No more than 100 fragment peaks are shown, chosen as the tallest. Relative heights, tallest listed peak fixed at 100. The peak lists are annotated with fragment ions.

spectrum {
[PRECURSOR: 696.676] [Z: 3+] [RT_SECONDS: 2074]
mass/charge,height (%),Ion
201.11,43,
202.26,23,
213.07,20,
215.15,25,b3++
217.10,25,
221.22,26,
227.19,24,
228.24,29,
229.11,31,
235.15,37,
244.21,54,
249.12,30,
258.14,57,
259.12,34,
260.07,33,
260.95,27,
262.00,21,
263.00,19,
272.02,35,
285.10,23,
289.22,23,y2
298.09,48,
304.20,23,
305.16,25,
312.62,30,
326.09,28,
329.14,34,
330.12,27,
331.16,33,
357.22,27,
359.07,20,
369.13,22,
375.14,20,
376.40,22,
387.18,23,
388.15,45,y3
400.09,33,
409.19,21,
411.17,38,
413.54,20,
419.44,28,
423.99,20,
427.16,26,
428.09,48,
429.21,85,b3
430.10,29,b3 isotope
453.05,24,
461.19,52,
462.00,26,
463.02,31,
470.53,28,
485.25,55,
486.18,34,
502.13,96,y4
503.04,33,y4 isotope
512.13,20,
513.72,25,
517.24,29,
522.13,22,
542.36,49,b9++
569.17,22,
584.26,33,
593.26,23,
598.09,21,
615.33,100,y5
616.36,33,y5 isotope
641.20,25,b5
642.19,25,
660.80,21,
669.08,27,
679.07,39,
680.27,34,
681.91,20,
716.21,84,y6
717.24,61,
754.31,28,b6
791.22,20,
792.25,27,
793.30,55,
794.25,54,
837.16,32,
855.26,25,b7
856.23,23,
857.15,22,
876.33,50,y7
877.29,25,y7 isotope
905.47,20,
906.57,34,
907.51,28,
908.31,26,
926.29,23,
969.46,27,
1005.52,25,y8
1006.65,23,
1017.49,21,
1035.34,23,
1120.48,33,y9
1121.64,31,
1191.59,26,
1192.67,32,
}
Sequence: KYHPDLTIDEC(cam)TLNVNR
Estimated confidence: firm, 99%
Bond coverage: 12 of 16; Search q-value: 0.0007; Source protein: Uncharacterized protein YutG (yutG, O32124); Residues: 38-54; Species: Bacillus subtilis; Observed mass: 2087.006 Da; Order not fixed by the main ion series: K1-H3, P4-D5, N16-R17

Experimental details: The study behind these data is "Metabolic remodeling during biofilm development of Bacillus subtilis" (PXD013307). The sample originates from Bacillus subtilis subsp. subtilis NCIB 3610 = ATCC 6051 = DSM 10. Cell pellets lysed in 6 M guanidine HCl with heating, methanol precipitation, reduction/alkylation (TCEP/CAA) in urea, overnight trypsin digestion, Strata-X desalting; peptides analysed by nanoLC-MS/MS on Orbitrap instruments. Recorded for this sample: strain: NCIB 3610; material: pellicle biofilm cells; time: 32 h. Proteolytic enzyme: trypsin. Fragmentation was carried out by HCD. MS2 resolution: low (0.5 m/z tolerance).